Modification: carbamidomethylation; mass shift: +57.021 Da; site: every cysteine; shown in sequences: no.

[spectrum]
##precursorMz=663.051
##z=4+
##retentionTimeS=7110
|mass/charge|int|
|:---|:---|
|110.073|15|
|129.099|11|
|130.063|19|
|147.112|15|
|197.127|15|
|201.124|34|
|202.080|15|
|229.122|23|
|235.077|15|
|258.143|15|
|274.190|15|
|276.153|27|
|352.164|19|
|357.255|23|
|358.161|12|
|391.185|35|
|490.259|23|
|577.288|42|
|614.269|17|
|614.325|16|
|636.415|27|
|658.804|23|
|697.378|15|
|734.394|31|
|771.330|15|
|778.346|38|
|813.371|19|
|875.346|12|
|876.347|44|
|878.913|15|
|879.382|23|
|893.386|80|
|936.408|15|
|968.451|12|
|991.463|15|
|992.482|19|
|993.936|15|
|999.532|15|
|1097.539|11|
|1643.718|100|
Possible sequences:
1. KPVSNNGYMHVDEDGIDNSSVDEK, very likely
PTMs: none
Theoretical neutral mass: 2648.1660 Da
Intensity explained: 56%
Backbone bonds with an ion: 9 of 23
Peak annotations: {"y1": 147.112, "y2": 276.153, "y3": 391.185, "y4": 490.259, "y5": 577.288, "y7": 778.346, "y8": 893.386, "b9": 991.463, "b15": 1643.718, "b16++": 878.913, "b17++": 936.408, "y2-H2O": 258.143, "y8-NH3": 876.347, "prec-NH3++++": 658.804, "PV internal": 197.127, "HVD internal": 352.164, "Imm-H": 110.073}

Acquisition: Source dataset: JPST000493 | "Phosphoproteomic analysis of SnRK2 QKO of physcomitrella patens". Digest: trypsin. The peptides were measured on TripleTOF 5600.